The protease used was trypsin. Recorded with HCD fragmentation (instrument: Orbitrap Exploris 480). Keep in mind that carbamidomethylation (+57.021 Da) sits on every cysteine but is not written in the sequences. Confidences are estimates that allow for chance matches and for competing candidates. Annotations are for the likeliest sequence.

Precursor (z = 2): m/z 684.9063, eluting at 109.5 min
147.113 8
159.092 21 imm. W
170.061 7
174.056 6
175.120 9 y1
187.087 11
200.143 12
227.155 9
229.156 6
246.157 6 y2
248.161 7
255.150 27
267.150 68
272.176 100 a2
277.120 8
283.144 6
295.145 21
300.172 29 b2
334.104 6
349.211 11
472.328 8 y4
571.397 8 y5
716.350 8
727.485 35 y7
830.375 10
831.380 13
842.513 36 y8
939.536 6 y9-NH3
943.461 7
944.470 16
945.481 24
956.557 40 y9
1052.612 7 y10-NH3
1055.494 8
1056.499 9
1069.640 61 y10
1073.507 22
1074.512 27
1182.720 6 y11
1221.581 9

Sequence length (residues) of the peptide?
A total of 12 residues.

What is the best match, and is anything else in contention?
- WILNN[+0.9840]GVVLIAR, firm

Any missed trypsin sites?
Count: 0.

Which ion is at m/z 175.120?
m/z 175.120 is identified as y1, representing the last residue (R), charge 1+.